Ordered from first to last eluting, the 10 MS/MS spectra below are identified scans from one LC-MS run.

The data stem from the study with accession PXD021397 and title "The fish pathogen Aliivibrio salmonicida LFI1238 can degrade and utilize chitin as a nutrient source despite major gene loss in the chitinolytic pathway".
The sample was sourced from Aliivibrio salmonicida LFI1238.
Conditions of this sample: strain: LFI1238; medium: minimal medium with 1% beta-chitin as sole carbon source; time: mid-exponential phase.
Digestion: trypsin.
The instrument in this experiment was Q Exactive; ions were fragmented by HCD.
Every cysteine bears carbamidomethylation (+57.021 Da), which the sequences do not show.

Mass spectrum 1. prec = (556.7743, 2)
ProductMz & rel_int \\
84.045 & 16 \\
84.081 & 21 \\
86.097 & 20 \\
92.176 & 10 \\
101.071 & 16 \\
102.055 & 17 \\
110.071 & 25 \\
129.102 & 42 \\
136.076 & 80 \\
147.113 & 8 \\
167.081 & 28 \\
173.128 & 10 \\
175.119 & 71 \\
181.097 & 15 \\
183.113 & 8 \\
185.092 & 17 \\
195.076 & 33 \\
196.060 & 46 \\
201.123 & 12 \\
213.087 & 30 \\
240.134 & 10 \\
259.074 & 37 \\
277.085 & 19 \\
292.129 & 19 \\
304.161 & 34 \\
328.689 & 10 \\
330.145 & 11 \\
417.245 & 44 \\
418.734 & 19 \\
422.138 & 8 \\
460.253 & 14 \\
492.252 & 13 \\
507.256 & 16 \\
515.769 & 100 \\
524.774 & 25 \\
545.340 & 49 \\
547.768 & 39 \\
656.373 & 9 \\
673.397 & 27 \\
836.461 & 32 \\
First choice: EM[Oxidation]YQKLER, 99%
Mods: oxidation on M2
Precursor error: +0.8 ppm
Intensity explained: 63%
Backbone bonds with an ion: 7 of 7
Taxon: Aliivibrio salmonicida
Identified fragments: 175.119 = y1 | 304.161 = y2 | 417.245 = y3 | 545.340 = y4 | 673.397 = y5 | 836.461 = y6 | 418.734 = y6^2 | 492.252 = y7^2 | 277.085 = b2 | 656.373 = y5-17 | 328.689 = y5-17^2 | 460.253 = y7-64^2 | 213.087 = b2-64 | 259.074 = b2-18 | 422.138 = b3-18 | 102.055 = a1 | 524.774 = precursor-64^2 | 547.768 = precursor-18^2 | 292.129 = internal YQ | 84.045 = E-18 immonium | 84.081 = K-17 immonium | 86.097 = L/I immonium | 101.071 = Q immonium | 136.076 = Y immonium

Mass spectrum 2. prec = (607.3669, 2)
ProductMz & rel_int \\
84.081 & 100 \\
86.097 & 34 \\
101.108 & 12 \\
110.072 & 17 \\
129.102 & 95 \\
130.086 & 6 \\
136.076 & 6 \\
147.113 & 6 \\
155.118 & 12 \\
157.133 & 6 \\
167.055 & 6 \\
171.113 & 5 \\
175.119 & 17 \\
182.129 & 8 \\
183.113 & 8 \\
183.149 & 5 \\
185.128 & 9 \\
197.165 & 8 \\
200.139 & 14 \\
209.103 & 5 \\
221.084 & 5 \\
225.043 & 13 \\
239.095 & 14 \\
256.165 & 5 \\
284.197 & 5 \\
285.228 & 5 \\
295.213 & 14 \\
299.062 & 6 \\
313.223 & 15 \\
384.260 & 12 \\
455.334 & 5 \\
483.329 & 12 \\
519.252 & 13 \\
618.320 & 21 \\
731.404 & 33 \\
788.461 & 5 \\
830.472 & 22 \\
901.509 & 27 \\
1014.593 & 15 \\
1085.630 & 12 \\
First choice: KAIAVIVSQER, 99%
Mods: none
Precursor error: +0.2 ppm
Intensity explained: 67%
Backbone bonds with an ion: 8 of 10
Taxon: Aliivibrio salmonicida
Identified fragments: 175.119 = y1 | 519.252 = y4 | 618.320 = y5 | 731.404 = y6 | 830.472 = y7 | 901.509 = y8 | 1014.593 = y9 | 1085.630 = y10 | 200.139 = b2 | 313.223 = b3 | 384.260 = b4 | 483.329 = b5 | 182.129 = b2-18 | 183.113 = b2-17 | 295.213 = b3-18 | 101.108 = a1 | 285.228 = a3 | 455.334 = a5 | 157.133 = internal AI-28 | 171.113 = internal AV | 185.128 = internal AI | 256.165 = internal AIA | 284.197 = internal IAV | 84.081 = K-17 immonium | 86.097 = L/I immonium

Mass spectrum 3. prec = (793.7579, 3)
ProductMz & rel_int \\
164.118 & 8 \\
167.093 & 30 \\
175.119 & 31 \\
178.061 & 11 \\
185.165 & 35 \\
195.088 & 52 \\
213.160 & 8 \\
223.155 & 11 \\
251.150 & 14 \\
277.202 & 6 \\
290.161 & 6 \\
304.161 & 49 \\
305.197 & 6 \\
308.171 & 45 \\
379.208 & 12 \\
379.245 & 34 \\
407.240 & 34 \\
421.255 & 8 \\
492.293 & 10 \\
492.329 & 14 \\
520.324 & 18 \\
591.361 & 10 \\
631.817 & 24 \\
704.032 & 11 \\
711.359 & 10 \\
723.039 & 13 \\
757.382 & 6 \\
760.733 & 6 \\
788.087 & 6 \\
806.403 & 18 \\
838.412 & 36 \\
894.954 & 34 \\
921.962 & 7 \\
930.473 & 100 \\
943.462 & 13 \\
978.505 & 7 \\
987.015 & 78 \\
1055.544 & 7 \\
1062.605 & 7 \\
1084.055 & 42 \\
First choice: VIGHLALGNLEYRHPYLEER, 99%
Mods: none
Precursor error: +1.0 ppm
Intensity explained: 92%
Backbone bonds with an ion: 12 of 19
Taxon: Aliivibrio salmonicida
Identified fragments: 175.119 = y1 | 304.161 = y2 | 806.403 = y6 | 943.462 = y7 | 631.817 = y9^2 | 838.412 = y13^2 | 894.954 = y14^2 | 930.473 = y15^2 | 987.015 = y16^2 | 1055.544 = y17^2 | 704.032 = y17^3 | 1084.055 = y18^2 | 723.039 = y18^3 | 760.733 = y19^3 | 213.160 = b2 | 407.240 = b4 | 520.324 = b5 | 591.361 = b6 | 921.962 = y15-17^2 | 978.505 = y16-17^2 | 185.165 = a2 | 379.245 = a4 | 492.329 = a5 | 788.087 = precursor-17^3 | 167.093 = internal GH-28 | 195.088 = internal GH | 223.155 = internal HL-28 | 251.150 = internal HL | 308.171 = internal IGH | 379.208 = internal GHLA | 421.255 = internal IGHL

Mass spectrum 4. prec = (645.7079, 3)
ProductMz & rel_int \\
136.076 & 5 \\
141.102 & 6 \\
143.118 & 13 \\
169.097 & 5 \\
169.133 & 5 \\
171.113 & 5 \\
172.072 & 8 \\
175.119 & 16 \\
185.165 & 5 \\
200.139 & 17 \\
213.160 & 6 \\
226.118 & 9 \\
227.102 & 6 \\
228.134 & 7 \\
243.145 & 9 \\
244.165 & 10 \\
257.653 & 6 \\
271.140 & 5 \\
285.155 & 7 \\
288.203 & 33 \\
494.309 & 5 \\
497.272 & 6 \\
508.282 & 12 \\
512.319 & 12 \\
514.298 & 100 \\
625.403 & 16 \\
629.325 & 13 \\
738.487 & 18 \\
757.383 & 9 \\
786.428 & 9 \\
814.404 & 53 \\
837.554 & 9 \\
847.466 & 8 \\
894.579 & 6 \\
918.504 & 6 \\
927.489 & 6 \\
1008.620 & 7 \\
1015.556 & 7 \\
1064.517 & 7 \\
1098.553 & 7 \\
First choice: GINKVILVGNLGQDPEIR, 99%
Mods: none
Precursor error: +3.6 ppm
Intensity explained: 82%
Backbone bonds with an ion: 14 of 17
Taxon: Aliivibrio salmonicida
Identified fragments: 175.119 = y1 | 288.203 = y2 | 514.298 = y4 | 257.653 = y4^2 | 629.325 = y5 | 757.383 = y6 | 814.404 = y7 | 927.489 = y8 | 1098.553 = y10 | 171.113 = b2 | 285.155 = b3 | 512.319 = b5 | 625.403 = b6 | 738.487 = b7 | 837.554 = b8 | 894.579 = b9 | 1008.620 = b10 | 497.272 = y4-17 | 494.309 = b5-18 | 143.118 = a2 | 172.072 = internal GN | 185.165 = internal VI-28 | 200.139 = internal IN-28 | 213.160 = internal VI | 227.102 = internal PE | 228.134 = internal IN | 243.145 = internal NK | 271.140 = internal VGN

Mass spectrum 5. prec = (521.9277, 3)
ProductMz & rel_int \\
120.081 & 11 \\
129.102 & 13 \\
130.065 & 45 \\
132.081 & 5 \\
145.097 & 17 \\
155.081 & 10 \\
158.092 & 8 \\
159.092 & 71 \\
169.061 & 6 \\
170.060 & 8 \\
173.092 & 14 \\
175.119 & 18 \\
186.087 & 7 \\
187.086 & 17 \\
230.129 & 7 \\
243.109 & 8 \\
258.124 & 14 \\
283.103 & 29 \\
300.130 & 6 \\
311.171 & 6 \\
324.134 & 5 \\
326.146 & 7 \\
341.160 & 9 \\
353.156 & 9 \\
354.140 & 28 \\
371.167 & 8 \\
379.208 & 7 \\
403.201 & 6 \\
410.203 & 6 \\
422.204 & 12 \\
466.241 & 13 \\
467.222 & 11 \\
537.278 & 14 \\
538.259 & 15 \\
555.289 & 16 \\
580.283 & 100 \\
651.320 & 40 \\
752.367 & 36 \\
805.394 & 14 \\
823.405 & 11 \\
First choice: QGNALAWATAGGSGFR, 99%
Mods: none
Precursor error: +1.5 ppm
Intensity explained: 80%
Backbone bonds with an ion: 11 of 15
Taxon: Aliivibrio salmonicida
Identified fragments: 175.119 = y1 | 379.208 = y3 | 466.241 = y4 | 580.283 = y6 | 651.320 = y7 | 752.367 = y8 | 823.405 = y9 | 186.087 = b2 | 300.130 = b3 | 371.167 = b4 | 555.289 = b6 | 805.394 = y9-18 | 403.201 = y9-18^2 | 169.061 = b2-17 | 283.103 = b3-17 | 353.156 = b4-18 | 354.140 = b4-17 | 467.222 = b5-17 | 537.278 = b6-18 | 538.259 = b6-17 | 158.092 = a2 | 145.097 = internal AT-28 | 155.081 = internal AT-18 | 173.092 = internal AT | 230.129 = internal AW-28 | 243.109 = internal GNA | 258.124 = internal AW | 120.081 = F immonium | 159.092 = W immonium

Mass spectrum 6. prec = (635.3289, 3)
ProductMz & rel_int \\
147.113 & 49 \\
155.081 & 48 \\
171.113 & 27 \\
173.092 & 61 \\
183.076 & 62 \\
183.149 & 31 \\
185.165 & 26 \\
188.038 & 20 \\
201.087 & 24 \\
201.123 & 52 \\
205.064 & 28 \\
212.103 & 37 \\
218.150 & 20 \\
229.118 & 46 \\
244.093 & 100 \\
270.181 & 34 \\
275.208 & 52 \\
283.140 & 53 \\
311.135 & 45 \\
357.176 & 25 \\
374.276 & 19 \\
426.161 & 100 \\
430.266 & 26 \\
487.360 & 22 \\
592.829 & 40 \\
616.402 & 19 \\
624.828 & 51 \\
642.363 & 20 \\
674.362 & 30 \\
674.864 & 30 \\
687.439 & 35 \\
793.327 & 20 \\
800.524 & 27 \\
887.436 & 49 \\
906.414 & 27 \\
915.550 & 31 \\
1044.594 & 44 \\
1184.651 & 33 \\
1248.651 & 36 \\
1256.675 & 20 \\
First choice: EAGADLVGM[Oxidation]EDLAELVKK, 99%
Mods: oxidation on M9
Precursor error: +2.1 ppm
Intensity explained: 73%
Backbone bonds with an ion: 12 of 17
Taxon: Aliivibrio salmonicida
Identified fragments: 147.113 = y1 | 275.208 = y2 | 374.276 = y3 | 487.360 = y4 | 616.402 = y5 | 687.439 = y6 | 800.524 = y7 | 915.550 = y8 | 1044.594 = y9 | 1248.651 = y11 | 624.828 = y11^2 | 674.362 = y12^2 | 201.087 = b2 | 1184.651 = y11-64 | 592.829 = y11-64^2 | 642.363 = y12-64^2 | 183.076 = b2-18 | 311.135 = b4-18 | 426.161 = b5-18 | 173.092 = a2 | 201.123 = internal DL-28 | 205.064 = internal GM[Oxidation] | 229.118 = internal DL | 244.093 = internal GAD | 270.181 = internal LVG | 357.176 = internal GADL | 674.864 = y12^2 iso1

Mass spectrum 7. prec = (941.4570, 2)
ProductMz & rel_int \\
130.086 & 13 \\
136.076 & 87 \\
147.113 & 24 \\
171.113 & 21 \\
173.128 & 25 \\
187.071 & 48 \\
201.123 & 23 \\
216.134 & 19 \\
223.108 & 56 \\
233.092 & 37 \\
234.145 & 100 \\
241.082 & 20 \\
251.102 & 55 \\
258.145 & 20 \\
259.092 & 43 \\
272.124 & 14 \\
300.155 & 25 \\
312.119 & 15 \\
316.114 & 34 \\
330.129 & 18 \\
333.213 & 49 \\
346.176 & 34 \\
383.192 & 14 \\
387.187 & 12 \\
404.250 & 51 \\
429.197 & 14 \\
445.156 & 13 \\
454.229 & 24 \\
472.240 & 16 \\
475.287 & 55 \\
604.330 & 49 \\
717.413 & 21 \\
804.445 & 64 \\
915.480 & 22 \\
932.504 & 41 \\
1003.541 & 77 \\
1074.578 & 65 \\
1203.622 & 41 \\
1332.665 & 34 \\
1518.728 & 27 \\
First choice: YSLGEEEAAQSIEAAVSK, 99%
Mods: none
Precursor error: -0.5 ppm
Intensity explained: 96%
Backbone bonds with an ion: 15 of 17
Taxon: Aliivibrio salmonicida
Identified fragments: 147.113 = y1 | 234.145 = y2 | 333.213 = y3 | 404.250 = y4 | 475.287 = y5 | 604.330 = y6 | 717.413 = y7 | 804.445 = y8 | 932.504 = y9 | 1003.541 = y10 | 1074.578 = y11 | 1203.622 = y12 | 1332.665 = y13 | 1518.728 = y15 | 251.102 = b2 | 130.086 = y1-17 | 216.134 = y2-18 | 915.480 = y9-17 | 233.092 = b2-18 | 346.176 = b3-18 | 223.108 = a2 | 171.113 = internal LG | 173.128 = internal SL-28 | 187.071 = internal GE | 201.123 = internal SL | 241.082 = internal EE-18 | 258.145 = internal SLG | 259.092 = internal EE | 272.124 = internal EAA | 300.155 = internal LGE | 312.119 = internal EEA-18 | 316.114 = internal GEE | 330.129 = internal EEA | 387.187 = internal SLGE | 429.197 = internal LGEE | 445.156 = internal GEEE | 136.076 = Y immonium

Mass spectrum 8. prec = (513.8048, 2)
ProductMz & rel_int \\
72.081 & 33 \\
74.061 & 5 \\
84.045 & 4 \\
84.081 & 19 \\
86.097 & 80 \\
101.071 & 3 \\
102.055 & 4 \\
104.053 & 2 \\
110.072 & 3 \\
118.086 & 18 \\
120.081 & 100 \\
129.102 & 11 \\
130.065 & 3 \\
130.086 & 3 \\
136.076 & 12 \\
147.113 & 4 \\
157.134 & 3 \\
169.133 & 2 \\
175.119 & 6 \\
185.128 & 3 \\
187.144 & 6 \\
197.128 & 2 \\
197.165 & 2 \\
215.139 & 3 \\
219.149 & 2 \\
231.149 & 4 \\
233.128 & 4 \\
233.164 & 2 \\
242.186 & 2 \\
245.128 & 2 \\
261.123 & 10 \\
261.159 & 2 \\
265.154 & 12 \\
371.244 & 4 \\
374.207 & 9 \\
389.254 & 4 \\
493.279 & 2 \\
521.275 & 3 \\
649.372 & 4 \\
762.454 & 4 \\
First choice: KLFPYLFV, 99%
Mods: none
Precursor error: +0.1 ppm
Intensity explained: 81%
Backbone bonds with an ion: 5 of 7
Taxon: Aliivibrio salmonicida
Identified fragments: 118.086 = y1 | 265.154 = y2 | 242.186 = b2 | 389.254 = b3 | 649.372 = b5 | 762.454 = b6 | 371.244 = b3-18 | 233.128 = internal PY-28 | 233.164 = internal LF-28 | 245.128 = internal FP | 261.123 = internal PY | 261.159 = internal LF | 374.207 = internal PYL | 521.275 = internal LFPY | 72.081 = V immonium | 84.081 = K-17 immonium | 86.097 = L/I immonium | 120.081 = F immonium | 136.076 = Y immonium

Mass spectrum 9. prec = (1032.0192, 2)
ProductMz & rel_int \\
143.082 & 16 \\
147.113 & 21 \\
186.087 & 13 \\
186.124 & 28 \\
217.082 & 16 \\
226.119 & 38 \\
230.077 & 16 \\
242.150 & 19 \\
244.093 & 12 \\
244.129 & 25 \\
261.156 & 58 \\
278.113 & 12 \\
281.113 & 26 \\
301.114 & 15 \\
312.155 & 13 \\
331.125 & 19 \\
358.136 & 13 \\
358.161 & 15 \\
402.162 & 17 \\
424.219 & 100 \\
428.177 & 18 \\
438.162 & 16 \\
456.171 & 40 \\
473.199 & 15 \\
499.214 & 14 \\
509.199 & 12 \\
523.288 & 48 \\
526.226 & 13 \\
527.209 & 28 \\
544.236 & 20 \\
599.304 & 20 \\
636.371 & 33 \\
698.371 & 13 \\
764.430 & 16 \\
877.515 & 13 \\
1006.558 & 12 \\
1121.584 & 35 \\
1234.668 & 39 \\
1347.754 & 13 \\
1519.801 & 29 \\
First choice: AATDNAGDIIDELQLVYNK, 99%
Mods: none
Precursor error: +1.0 ppm
Intensity explained: 83%
Backbone bonds with an ion: 15 of 18
Taxon: Aliivibrio salmonicida
Identified fragments: 147.113 = y1 | 261.156 = y2 | 424.219 = y3 | 523.288 = y4 | 636.371 = y5 | 764.430 = y6 | 877.515 = y7 | 1006.558 = y8 | 1121.584 = y9 | 1234.668 = y10 | 1347.754 = y11 | 1519.801 = y13 | 143.082 = b2 | 244.129 = b3 | 473.199 = b5 | 544.236 = b6 | 226.119 = b3-18 | 456.171 = b5-17 | 526.226 = b6-18 | 527.209 = b6-17 | 186.087 = internal NA | 217.082 = internal TD | 230.077 = internal DN | 242.150 = internal LQ | 244.093 = internal AGD | 278.113 = internal YN | 301.114 = internal DNA | 331.125 = internal TDN | 358.136 = internal DNAG | 358.161 = internal IDE | 402.162 = internal ATDN

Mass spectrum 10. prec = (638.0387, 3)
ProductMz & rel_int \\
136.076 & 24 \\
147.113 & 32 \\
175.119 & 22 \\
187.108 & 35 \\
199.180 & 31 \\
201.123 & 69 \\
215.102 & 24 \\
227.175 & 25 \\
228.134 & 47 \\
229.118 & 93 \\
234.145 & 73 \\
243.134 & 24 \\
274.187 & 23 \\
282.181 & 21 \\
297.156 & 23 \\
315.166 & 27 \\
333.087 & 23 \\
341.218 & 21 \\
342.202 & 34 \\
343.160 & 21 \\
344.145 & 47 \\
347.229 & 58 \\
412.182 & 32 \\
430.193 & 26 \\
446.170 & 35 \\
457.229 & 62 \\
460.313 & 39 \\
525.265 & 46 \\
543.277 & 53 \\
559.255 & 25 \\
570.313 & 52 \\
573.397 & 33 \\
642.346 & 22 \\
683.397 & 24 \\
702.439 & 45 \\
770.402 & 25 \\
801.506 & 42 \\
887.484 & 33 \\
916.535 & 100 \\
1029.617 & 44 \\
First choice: VENSIVQLLDVELLLSK, 99%
Mods: none
Precursor error: +0.7 ppm
Intensity explained: 80%
Backbone bonds with an ion: 15 of 16
Taxon: Aliivibrio salmonicida
Identified fragments: 147.113 = y1 | 234.145 = y2 | 347.229 = y3 | 460.313 = y4 | 573.397 = y5 | 702.439 = y6 | 801.506 = y7 | 916.535 = y8 | 1029.617 = y9 | 229.118 = b2 | 343.160 = b3 | 430.193 = b4 | 543.277 = b5 | 642.346 = b6 | 770.402 = b7 | 412.182 = b4-18 | 525.265 = b5-18 | 201.123 = a2 | 315.166 = a3 | 187.108 = internal DV-28 | 199.180 = internal LL-28 | 215.102 = internal DV | 227.175 = internal LL | 228.134 = internal VQ | 243.134 = internal EL | 341.218 = internal IVQ | 342.202 = internal LLD | 344.145 = internal DVE | 457.229 = internal LDVE